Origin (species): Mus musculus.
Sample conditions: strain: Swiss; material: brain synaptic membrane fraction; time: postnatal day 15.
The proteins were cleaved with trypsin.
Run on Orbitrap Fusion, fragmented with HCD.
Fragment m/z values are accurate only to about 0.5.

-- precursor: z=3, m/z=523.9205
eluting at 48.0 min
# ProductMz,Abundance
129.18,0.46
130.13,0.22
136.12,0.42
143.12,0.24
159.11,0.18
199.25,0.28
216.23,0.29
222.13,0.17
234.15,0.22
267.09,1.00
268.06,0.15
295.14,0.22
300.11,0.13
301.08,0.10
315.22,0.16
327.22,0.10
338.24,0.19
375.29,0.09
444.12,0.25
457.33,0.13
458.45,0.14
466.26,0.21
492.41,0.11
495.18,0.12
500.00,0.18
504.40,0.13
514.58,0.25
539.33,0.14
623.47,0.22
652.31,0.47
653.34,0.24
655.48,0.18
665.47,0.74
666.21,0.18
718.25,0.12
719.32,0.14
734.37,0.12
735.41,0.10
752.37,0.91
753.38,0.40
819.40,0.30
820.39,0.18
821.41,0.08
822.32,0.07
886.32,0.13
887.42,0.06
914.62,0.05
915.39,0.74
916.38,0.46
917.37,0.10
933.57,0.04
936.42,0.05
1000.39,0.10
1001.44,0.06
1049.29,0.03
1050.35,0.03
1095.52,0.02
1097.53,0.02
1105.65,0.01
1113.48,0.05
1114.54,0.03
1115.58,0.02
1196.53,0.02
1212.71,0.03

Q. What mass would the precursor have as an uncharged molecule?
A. It comes to 1568.740 Da, via (m/z − 1.00728) × 3.

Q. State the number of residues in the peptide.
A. The peptide is 13 residues long.

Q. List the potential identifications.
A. {"AASQVLNSM[Oxidation]WQYR": "firm, 99%"}

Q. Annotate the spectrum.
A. [(338.24, "y2"), (466.26, "y3"), (652.31, "y4"), (886.32, "y6"), (444.12, "y6++"), (1000.39, "y7"), (1113.48, "y8"), (1212.71, "y9"), (143.12, "b2"), (457.33, "b5"), (1095.52, "y8-H2O"), (136.12, "Y immonium"), (159.11, "W immonium"), (653.34, "y4 13C"), (887.42, "y6 13C"), (1001.44, "y7 13C"), (1114.54, "y8 13C")]

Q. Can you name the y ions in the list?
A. y2, y3, y4, y6, y7, y8 and y9.

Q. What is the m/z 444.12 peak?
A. You are looking at y6++ at m/z 444.12, which corresponds to the last 6 residues (SMWQYR), charge 2+.

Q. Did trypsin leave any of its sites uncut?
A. None present.

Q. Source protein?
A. Catenin delta-2 (Ctnnd2, O35927), residues 1030 to 1042.